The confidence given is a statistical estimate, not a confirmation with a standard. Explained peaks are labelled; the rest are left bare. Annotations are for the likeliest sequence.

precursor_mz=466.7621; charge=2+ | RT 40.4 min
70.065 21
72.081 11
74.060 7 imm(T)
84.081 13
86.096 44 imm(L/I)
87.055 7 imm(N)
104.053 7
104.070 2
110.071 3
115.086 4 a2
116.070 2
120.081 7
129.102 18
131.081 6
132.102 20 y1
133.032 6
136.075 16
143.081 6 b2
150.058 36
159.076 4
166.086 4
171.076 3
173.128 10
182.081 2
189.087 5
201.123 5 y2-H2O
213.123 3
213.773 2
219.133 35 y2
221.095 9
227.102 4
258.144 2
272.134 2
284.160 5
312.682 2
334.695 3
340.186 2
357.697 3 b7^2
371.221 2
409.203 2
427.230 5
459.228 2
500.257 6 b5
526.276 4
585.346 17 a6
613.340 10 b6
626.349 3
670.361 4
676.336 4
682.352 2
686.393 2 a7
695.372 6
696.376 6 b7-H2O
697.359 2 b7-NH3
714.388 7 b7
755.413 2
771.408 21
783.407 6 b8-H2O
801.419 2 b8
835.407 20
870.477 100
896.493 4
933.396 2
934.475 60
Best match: AARSNLTSL
Certainty: secure, 99%
Other candidates: none found
Modifications: none
Chemical formula: C38H69N13O14
Theoretical neutral mass: 931.5087 Da
Error: +1.0 ppm
Explained intensity: 29%
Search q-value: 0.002
Protein match: Centrosomal protein of 68 kDa (CEP68, Q76N32)
Observed mass: 931.510 Da
Order taken from the database: R3-N5

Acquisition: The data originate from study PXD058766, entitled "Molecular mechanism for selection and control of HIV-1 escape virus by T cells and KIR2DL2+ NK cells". The study covers Homo sapiens and Human immunodeficiency virus 1. HLA class I-peptide complexes immunoprecipitated with W6/32 from infected cells, acid-eluted, RP-HPLC pre-fractionated into odd/even pools; nanoLC C18 60 min gradient, Q Exactive HF-X DDA, HCD. The workflow contained no protease digestion step.